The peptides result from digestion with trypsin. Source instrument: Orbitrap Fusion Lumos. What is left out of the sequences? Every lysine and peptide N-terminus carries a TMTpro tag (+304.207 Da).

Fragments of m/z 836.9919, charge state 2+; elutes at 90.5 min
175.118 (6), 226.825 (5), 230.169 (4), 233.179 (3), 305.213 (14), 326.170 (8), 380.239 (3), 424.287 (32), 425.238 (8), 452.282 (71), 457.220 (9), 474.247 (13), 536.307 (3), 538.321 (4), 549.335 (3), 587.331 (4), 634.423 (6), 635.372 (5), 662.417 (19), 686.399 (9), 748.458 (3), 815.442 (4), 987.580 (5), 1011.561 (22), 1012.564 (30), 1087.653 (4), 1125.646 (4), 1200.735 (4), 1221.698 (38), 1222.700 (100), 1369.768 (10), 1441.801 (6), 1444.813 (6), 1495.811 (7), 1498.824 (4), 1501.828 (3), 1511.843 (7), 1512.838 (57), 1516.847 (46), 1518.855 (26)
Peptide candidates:
- FPLPVEVIPMAR - high, 99%
Modified residues: only the fixed ones
Chemical formula: C73[13C]7H130N16[15N]2O18S
Theoretical neutral mass: 1671.9707 Da
Precursor error: -0.9 ppm
Explained intensity: 46%
Neutral mass: 1671.969 Da
Order not fixed by the main ion series: P4-V5, P9-A11
Peak labels: 175.118 (y1); 305.213 (cleaved tag); 326.170 (internal PVE); 424.287 (a1); 425.238 (internal PVEV); 452.282 (b1); 457.220 (y4-NH3); 474.247 (y4); 536.307 (internal PLPVE); 538.321 (internal PVEVI); 549.335 (b2); 587.331 (y5); 634.423 (a3); 635.372 (internal PLPVEV); 662.417 (b3); 686.399 (y6); 815.442 (y7); 987.580 (b6); 1011.561 (y9); 1221.698 (y11)